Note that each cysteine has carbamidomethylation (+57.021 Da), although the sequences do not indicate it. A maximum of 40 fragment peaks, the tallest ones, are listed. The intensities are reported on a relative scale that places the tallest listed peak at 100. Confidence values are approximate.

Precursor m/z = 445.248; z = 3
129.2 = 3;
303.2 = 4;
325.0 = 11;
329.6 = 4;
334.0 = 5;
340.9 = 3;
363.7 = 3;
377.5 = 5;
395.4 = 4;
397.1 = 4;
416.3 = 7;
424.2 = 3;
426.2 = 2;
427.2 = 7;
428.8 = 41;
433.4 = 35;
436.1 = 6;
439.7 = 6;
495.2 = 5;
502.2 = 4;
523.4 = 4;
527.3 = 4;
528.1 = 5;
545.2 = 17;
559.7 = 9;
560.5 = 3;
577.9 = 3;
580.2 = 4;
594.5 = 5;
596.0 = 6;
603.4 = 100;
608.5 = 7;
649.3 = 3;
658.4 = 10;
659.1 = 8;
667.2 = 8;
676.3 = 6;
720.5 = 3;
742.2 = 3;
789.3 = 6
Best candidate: KSDDVMLELKR (very high, 99%)
Formula: C56H100N16O19S
Monoisotopic mass: 1332.7071 Da
Explained intensity: 42%
Cleavages seen: 6 of 10
Source protein: acetyl-CoA carboxytransferase (C8U37_10969, A0A2T5IKF8)
Location: 222-232
Order not fixed by the main ion series: D4-M6, L9-R11
Peak identities: 416.3 y3, 502.2 y8++, 545.2 b5 or y4, 559.7 y9++, 603.4 y10++, 658.4 y5, 676.3 b6, 789.3 b7

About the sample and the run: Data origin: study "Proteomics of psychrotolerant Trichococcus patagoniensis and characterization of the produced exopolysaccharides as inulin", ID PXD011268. Taxonomy: Trichococcus patagoniensis. Conditions of this sample: strain: DSM 18806T; material: cells; treatment: growth at 30 °C; extract: French press lysate, in-gel tryptic digest; fraction: gel slice c. Proteins were subjected to digestion with trypsin. Mass spectrometer LTQ Orbitrap, fragmentation CID. Fragment masses are of low resolution, good to about 0.5 m/z.